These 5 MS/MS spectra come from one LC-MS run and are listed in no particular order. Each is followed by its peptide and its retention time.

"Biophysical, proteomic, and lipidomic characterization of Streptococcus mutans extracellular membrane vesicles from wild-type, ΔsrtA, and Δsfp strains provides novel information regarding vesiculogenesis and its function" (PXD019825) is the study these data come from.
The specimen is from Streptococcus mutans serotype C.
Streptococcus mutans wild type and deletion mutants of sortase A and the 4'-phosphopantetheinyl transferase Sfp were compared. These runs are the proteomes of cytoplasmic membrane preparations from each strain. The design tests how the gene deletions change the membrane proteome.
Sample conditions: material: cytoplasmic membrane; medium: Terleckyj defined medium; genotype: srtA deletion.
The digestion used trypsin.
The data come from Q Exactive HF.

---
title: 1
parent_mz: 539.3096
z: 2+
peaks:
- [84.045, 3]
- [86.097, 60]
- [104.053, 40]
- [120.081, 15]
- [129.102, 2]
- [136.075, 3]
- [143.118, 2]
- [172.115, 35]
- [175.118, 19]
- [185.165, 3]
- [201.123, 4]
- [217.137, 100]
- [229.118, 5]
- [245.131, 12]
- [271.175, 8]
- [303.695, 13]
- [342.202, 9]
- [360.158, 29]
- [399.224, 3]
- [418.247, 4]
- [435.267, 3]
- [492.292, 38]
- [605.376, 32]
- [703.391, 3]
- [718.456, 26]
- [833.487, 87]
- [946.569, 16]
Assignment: MIDLLGFLR
Probability: 99%
Peak assignments: 86.097 = immonium L/I, 104.053 = immonium M, 120.081 = immonium F, 175.118 = y1, 201.123 = int ID-CO, 217.137 = a2, 229.118 = int ID, 245.131 = b2, 271.175 = y2-NH3, 342.202 = int IDL, 360.158 = b3, 399.224 = int DLLG, 418.247 = y3-NH3, 435.267 = y3, 492.292 = y4, 605.376 = y5, 718.456 = y6, 833.487 = y7, 946.569 = y8
Eluted at 121.5 min

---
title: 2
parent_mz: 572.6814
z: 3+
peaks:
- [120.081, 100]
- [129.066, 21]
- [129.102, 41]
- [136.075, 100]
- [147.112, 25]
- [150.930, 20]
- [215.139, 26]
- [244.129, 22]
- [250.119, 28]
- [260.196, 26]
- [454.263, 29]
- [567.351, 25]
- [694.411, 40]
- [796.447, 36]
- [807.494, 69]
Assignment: KDPLLTQILFSSLIK
Probability: 99%
Peak assignments: 120.081 = immonium F, 129.102 = y1-H2O, 147.112 = y1, 215.139 = int LT, 244.129 = b2, 260.196 = y2, 454.263 = b4, 567.351 = b5, 694.411 = y6, 796.447 = b7, 807.494 = y7
Eluted at 115.5 min

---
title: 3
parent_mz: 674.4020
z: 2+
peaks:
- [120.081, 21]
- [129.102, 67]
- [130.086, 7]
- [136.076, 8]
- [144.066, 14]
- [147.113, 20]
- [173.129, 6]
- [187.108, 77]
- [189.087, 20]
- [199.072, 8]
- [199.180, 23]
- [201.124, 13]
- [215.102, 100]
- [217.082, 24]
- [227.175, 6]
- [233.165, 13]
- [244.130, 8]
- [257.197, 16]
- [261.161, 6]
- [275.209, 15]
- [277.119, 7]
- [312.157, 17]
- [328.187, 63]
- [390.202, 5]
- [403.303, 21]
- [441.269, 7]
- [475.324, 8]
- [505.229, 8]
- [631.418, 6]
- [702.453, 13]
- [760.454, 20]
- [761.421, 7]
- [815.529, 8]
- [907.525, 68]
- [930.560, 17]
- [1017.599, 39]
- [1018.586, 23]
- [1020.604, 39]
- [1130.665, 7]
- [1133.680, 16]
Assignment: DVLLFELDKKK
Probability: 90%
Peak assignments: 120.081 = immonium F, 129.102 = y1-H2O, 130.086 = y1-NH3, 147.113 = y1, 187.108 = a2, 199.180 = int LL-CO, 215.102 = b2, 227.175 = int LL, 233.165 = int LF-CO, 244.130 = int DK, 257.197 = y2-H2O, 261.161 = int LF, 275.209 = y2, 277.119 = int FE, 328.187 = b3, 390.202 = int LFE, 403.303 = y3, 441.269 = b4, 505.229 = int FELD, 631.418 = y5, 760.454 = y6, 907.525 = y7, 1020.604 = y8, 1133.680 = y9
Likely interfering peptide: DTLSDINLSIKK (2+), giving 217.082 = b2, 475.324 = y4, 702.453 = y6, 815.529 = y7, 930.560 = y8, 1017.599 = y9
Eluted at 56.4 min

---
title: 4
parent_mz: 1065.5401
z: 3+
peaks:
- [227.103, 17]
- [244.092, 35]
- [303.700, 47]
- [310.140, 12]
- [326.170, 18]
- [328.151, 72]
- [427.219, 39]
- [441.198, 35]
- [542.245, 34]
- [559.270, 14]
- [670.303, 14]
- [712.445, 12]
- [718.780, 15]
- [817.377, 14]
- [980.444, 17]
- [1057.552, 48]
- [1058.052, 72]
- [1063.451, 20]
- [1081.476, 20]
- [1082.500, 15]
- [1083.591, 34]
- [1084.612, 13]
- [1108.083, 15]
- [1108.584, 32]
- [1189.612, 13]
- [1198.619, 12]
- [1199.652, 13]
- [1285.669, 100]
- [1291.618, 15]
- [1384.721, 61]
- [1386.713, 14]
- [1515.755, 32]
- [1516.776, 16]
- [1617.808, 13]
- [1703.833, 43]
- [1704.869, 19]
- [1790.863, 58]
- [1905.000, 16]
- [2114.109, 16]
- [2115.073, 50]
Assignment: TPEVDQFYTPLLSSTMVSDELERPNVVK
Probability: 98%
Peak assignments: 227.103 = int PE, 244.092 = int DQ, 310.140 = b3-H2O, 326.170 = int PEV, 328.151 = b3, 427.219 = b4, 441.198 = int PEVD, 542.245 = b5, 670.303 = b6, 712.445 = y6, 817.377 = b7, 980.444 = b8, 1057.552 = y19²⁺, 1058.052 = y19²⁺ iso1, 1081.476 = b9, 1108.083 = y20²⁺, 1108.584 = y20²⁺ iso1, 1189.612 = y21²⁺, 1198.619 = y10, 1285.669 = y11, 1291.618 = b11, 1384.721 = y12, 1386.713 = b12-H2O, 1515.755 = y13, 1703.833 = y15, 1790.863 = y16, 2114.109 = y19
Eluted at 110.9 min

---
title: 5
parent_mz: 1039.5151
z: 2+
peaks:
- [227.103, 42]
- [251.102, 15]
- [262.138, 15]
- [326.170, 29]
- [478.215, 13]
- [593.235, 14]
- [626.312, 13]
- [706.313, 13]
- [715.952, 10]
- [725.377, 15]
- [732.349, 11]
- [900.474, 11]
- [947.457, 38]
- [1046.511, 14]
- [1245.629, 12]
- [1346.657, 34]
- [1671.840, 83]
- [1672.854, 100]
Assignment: DYKPEVTAQVIQLDSEDK
Probability: 99%
Peak assignments: 227.103 = int PE, 251.102 = a2, 262.138 = y2, 326.170 = int PEV, 478.215 = y4, 593.235 = y5, 626.312 = int PEVTAQ, 706.313 = y6, 732.349 = b6, 900.474 = y16²⁺, 947.457 = y8, 1046.511 = y9, 1245.629 = y11, 1346.657 = y12, 1671.840 = y15, 1672.854 = y15 iso1
Eluted at 67.6 min